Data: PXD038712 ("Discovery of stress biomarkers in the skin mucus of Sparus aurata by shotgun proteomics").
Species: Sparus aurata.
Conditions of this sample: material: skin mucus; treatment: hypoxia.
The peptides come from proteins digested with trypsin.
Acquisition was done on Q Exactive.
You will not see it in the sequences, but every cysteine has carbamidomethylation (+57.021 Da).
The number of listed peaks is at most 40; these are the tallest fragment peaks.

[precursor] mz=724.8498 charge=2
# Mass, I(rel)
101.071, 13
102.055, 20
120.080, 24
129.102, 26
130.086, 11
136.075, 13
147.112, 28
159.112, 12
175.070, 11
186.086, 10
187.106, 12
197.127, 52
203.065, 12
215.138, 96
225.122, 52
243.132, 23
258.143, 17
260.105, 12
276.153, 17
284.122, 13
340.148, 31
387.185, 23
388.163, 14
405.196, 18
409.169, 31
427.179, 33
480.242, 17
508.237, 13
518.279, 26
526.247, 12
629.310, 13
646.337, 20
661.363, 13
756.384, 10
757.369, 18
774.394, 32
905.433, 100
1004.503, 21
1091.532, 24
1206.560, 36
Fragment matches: 147.11 y1+ +K; 276.15 y2+ +E; 405.20 y3+ +E; 518.28 y4+ +L; 646.34 y5+ +Q; 774.39 y6+ +Q; 905.43 y7+ +M; 1004.50 y8+ +V; 1091.53 y9+ +S; 1206.56 y10+ +D; 243.13 b2+ +EL; 129.10 y1-H2O+; 130.09 y1-NH3+; 258.14 y2-H2O+; 387.19 y3-H2O+; 629.31 y5-NH3+; 756.38 y6-H2O+; 757.37 y6-NH3+; 225.12 b2-H2O+; 340.15 b3-H2O+; 427.18 b4-H2O+; 526.25 b5-H2O+; 102.06 a1+; 215.14 a2+; 159.11 SV-CO internal; 175.07 DS-CO internal; 187.11 SV internal; 203.07 DS internal; 260.11 MQ internal; 388.16 MQQ internal; 101.07 Imm-Q
Suggested sequence: ELDSVMQQLEEK (99%)
PTMs: none; Molecular formula: C60H101N15O24S; Calculated mass: 1447.6865 Da; Mass error: -1.0 ppm; Bond coverage: 10 of 11; Protein: Myosin-9 (MYH9, A0A671YDP7); Position in protein: 1419-1430; Residues the ladder does not order: E1-L2